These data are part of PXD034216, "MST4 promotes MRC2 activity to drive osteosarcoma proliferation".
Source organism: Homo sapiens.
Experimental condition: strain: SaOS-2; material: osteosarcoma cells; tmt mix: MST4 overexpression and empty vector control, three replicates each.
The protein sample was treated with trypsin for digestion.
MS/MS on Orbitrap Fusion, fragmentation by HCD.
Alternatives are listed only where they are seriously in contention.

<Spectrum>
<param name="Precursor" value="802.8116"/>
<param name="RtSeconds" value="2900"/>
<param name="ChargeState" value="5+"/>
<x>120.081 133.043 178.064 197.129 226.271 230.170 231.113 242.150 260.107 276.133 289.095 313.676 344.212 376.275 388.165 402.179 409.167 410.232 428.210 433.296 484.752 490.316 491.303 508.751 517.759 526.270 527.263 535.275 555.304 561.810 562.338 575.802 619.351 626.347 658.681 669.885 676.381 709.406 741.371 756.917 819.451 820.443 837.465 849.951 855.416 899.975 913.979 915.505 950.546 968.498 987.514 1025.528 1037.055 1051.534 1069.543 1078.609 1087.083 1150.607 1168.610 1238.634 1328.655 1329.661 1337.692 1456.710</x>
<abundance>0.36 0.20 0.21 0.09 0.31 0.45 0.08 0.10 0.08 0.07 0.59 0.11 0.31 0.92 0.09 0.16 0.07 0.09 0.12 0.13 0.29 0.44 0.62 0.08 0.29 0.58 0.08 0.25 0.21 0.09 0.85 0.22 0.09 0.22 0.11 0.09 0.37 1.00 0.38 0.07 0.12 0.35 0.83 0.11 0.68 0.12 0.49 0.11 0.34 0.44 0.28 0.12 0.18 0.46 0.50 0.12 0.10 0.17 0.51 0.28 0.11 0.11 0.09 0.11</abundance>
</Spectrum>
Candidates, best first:
1. [TMT6plex]-LIAASSRPNQASSEGQFVVLSSSQSEESDLGEGGK[TMT6plex] [0.90]
Formula: C163[13C]8H279N45[15N]2O63
Calculated mass: 4009.0282 Da
Error: -1.6 ppm
Cleavages seen: 11 of 34
Protein: DCC-interacting protein 13-alpha (APPL1, Q9UKG1)
Protein's organism: Homo sapiens
Neutral mass: 4009.022 Da
Residues the ladder does not order: L1-A11, E14-G15, V19-Q24, S25-L30, G31-E32
Labelled peaks:
120.081	imm(F)
230.170	intact tag
376.275	y1
433.296	y2
490.316	y3
669.885	b11^2
676.381	y5
756.917	b13^2
849.951	b15^2
913.979	b16^2
987.514	b17^2
1037.055	b18^2
1337.692	b24^2